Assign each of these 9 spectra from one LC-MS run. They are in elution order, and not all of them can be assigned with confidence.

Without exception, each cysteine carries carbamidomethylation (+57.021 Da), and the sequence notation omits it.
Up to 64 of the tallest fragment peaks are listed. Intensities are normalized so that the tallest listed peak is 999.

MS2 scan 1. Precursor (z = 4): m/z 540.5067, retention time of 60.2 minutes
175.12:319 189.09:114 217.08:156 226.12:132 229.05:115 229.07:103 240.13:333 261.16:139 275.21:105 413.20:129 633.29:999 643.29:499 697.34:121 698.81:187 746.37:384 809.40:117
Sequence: KLM(+15.99)EDLQSEEDKGNHQNK [0.90]
Calculated mass: 2157.9961 Da
Protein: Myosin-4 (unc-54, P02566)
Stretches of unproven order: K1-D5, S8-K12, G13-Q16, N17-K18
Fragment matches:
175.12 319 none
189.09 114 int SE-CO
217.08 156 int SE
226.12 132 none
229.05 115 none
229.07 103 none
240.13 333 none
261.16 139 y2
275.21 105 none
413.20 129 none
633.29 999 b5
643.29 499 y11++
697.34 121 y6
698.81 187 y12-NH3++
746.37 384 b6
809.40 117 none

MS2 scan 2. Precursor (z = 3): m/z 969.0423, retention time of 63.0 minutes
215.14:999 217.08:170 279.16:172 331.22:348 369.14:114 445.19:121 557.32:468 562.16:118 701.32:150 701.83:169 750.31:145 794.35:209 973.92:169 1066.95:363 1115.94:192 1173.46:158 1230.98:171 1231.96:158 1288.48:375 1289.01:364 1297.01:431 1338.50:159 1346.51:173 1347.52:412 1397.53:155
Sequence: ITDDDDGETEEADGGETTENSS(+79.97)PERR [0.80] / something else [0.20]
Fragment matches:
215.14 999 b2
217.08 170 int TD
279.16 172 y4++
331.22 348 y2
369.14 114 none
445.19 121 b4
557.32 468 y4
562.16 118 none
701.32 150 y13-H3PO4++
701.83 169 none
750.31 145 y13++
794.35 209 y15-H3PO4++
973.92 169 y18-H3PO4++
1066.95 363 y20-H3PO4++
1115.94 192 y20++
1173.46 158 y21++
1230.98 171 y22++
1231.96 158 none
1288.48 375 y23++
1289.01 364 none
1297.01 431 y24-H3PO4++
1338.50 159 none
1346.51 173 none
1347.52 412 y25-H3PO4++
1397.53 155 none

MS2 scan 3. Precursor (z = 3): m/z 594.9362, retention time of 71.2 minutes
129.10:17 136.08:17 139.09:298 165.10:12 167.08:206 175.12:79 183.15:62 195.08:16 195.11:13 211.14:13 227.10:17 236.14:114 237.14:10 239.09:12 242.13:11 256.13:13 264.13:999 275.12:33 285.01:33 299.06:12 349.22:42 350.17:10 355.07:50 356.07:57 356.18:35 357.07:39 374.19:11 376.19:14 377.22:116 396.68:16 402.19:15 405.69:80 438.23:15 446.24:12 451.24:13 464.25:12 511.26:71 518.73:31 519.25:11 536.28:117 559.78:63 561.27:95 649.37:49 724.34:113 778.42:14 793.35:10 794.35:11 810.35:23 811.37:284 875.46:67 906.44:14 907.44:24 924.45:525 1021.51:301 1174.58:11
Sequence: HHVHSET(+79.97)PELPYTR [0.55] / HHVHS(+79.97)ETPELPYTR [0.45]
Protein: Calcineurin-interacting protein 2 (cnp-2, Q9U2D6)
Fragment matches (top candidate):
129.10 17 none
136.08 17 imm. Y
139.09 298 none
165.10 12 none
167.08 206 none
175.12 79 y1
183.15 62 none
195.08 16 none
195.11 13 none
211.14 13 none
227.10 17 none
236.14 114 none
237.14 10 none
239.09 12 none
242.13 11 none
256.13 13 b4++
264.13 999 none
275.12 33 b2
285.01 33 none
299.06 12 none
349.22 42 none
350.17 10 none
355.07 50 none
356.07 57 none
356.18 35 b3-H2O
357.07 39 none
374.19 11 b3
376.19 14 none
377.22 116 none
396.68 16 none
402.19 15 none
405.69 80 b7-H3PO4++
438.23 15 y7++
446.24 12 none
451.24 13 none
464.25 12 none
511.26 71 b4
518.73 31 b9-H3PO4++
519.25 11 y4-NH3
536.28 117 y4
559.78 63 none
561.27 95 none
649.37 49 y5
724.34 113 none
778.42 14 y6
793.35 10 none
794.35 11 none
810.35 23 b7-H3PO4
811.37 284 none
875.46 67 y7
906.44 14 none
907.44 24 none
924.45 525 none
1021.51 301 none
1174.58 11 y10-H3PO4

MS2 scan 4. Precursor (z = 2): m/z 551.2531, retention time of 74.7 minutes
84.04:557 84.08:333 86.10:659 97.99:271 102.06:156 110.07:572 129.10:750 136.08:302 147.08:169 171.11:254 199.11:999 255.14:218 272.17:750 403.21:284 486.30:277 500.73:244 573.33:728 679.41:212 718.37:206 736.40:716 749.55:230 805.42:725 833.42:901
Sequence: TPS(+79.97)YSTIPR [0.99]
Calculated mass: 1100.4903 Da
Protein: ZZ-type domain-containing protein (sqst-2, Q9N3Z0)
Stretches of unproven order: T6-I7, P8-R9
Fragment matches:
84.04 557 none
84.08 333 none
86.10 659 imm. L/I
97.99 271 none
102.06 156 none
110.07 572 none
129.10 750 none
136.08 302 imm. Y
147.08 169 none
171.11 254 a2
199.11 999 b2
255.14 218 y2-NH3
272.17 750 y2
403.21 284 y7-H3PO4++
486.30 277 y4
500.73 244 y8++
573.33 728 y5
679.41 212 none
718.37 206 none
736.40 716 y6
749.55 230 none
805.42 725 y7-H3PO4
833.42 901 none

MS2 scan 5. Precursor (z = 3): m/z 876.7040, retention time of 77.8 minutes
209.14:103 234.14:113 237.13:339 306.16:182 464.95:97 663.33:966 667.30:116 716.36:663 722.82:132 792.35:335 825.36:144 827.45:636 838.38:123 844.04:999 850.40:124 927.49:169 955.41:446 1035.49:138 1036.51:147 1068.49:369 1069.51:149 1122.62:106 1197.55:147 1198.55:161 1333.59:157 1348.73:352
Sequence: RIYDDEYLEGGS(+79.97)DDEKPASSSSK [0.90]
Calculated mass: 2627.0912 Da
Protein: RNA helicase (C46F11.4, Q93382)
Stretches of unproven order: R1-E6, G10-D13, D14-K16, P17-S21, S22-K23
Fragment matches:
209.14 103 none
234.14 113 y2
237.13 339 none
306.16 182 none
464.95 97 none
663.33 966 y7
667.30 116 y14-H3PO4++
716.36 663 none
722.82 132 none
792.35 335 b6
825.36 144 none
827.45 636 none
838.38 123 none
844.04 999 precursor-H3PO4+++
850.40 124 none
927.49 169 none
955.41 446 b7
1035.49 138 y10
1036.51 147 none
1068.49 369 b8
1069.51 149 none
1122.62 106 none
1197.55 147 b9
1198.55 161 b9 isotope
1333.59 157 y14-H3PO4
1348.73 352 none

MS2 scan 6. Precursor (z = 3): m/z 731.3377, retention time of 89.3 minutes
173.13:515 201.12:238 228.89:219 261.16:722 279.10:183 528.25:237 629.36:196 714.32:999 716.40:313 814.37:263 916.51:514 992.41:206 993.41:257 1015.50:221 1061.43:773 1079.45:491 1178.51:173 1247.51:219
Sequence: RQQDGEYDSVSISSS(+79.97)LVNK [0.60] / RQQDGEYDSVSISS(+79.97)SLVNK [0.20] / RQQDGEYDSVSIS(+79.97)SSLVNK [0.05]
Protein: PID domain-containing protein (CELE_R148.5, H2KZA6)
Fragment matches (top candidate):
173.13 515 int SI-CO
201.12 238 int SI
228.89 219 none
261.16 722 y2
279.10 183 int YD
528.25 237 b4
629.36 196 y6-H3PO4
714.32 999 b6
716.40 313 y7-H3PO4
814.37 263 y7
916.51 514 y9-H3PO4
992.41 206 b8
993.41 257 b8 isotope
1015.50 221 none
1061.43 773 b9-H2O
1079.45 491 b9
1178.51 173 b10
1247.51 219 none

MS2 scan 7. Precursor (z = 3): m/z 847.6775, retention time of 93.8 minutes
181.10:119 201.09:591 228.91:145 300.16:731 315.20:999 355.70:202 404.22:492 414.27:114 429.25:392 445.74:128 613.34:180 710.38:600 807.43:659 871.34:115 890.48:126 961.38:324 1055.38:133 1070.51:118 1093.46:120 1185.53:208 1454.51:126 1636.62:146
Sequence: MEVHDFSDMSCDVT(+79.97)PPPSPGGAK [0.90]
Calculated mass: 2540.0059 Da
Protein: 5'-AMP-activated protein kinase catalytic subunit alpha-2 (aak-2, Q95ZQ4)
Stretches of unproven order: M1-D8, M9-D12, V13-T14, P17-S18, P19-K23
Fragment matches:
181.10 119 none
201.09 591 none
228.91 145 none
300.16 731 none
315.20 999 none
355.70 202 y8++
404.22 492 y9++
414.27 114 none
429.25 392 y5
445.74 128 y10-H3PO4++
613.34 180 y7
710.38 600 y8
807.43 659 y9
871.34 115 none
890.48 126 y10-H3PO4
961.38 324 b8
1055.38 133 none
1070.51 118 none
1093.46 120 none
1185.53 208 y12-NH3
1454.51 126 b12
1636.62 146 b14-H3PO4

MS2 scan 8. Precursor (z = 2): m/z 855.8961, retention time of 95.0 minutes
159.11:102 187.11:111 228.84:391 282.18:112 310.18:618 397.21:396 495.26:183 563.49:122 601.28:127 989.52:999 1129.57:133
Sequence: (-17.03)-QVVSSS(+79.97)APTSSIDIEK [0.80] / (-17.03)-QVVSS(+79.97)SAPTSSIDIEK [0.05] / something else [0.15]
Protein: Helix-loop-helix protein 30 (hlh-30, H2KZZ2)
Fragment matches (top candidate):
159.11 102 int VS-CO
187.11 111 int VS
228.84 391 none
282.18 112 a3
310.18 618 b3
397.21 396 b4
495.26 183 y9++
563.49 122 none
601.28 127 none
989.52 999 y9
1129.57 133 y11-H3PO4

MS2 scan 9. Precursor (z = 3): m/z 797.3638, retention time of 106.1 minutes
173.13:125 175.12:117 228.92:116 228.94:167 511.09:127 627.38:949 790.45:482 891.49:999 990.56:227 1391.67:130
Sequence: GASQSS(+79.97)PDATTDTTVTYPEILR [0.30] / GASQS(+79.97)SPDATTDTTVTYPEILR [0.05] / GAS(+79.97)QSSPDATTDTTVTYPEILR [0.05] / something else [0.60]
Fragment matches (top candidate):
173.13 125 none
175.12 117 y1
228.92 116 none
228.94 167 none
511.09 127 none
627.38 949 y5
790.45 482 y6
891.49 999 y7
990.56 227 y8
1391.67 130 none

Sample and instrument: The biological material was derived from Caenorhabditis elegans. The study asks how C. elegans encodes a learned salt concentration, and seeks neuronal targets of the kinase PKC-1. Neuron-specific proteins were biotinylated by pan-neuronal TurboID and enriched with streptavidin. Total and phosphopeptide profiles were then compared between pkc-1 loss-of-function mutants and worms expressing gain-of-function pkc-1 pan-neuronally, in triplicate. Conditions of this sample: material: whole animals, neuronal proteins labelled by TurboID; genotype: pan-neuronal pkc-1(A160E) gain of function; pan-neuronal TurboID; time: young adult; extract: streptavidin-enriched proteins, phosphopeptides. The enzyme used for digestion was trypsin. Spectra from Q Exactive HF, fragmentation method HCD.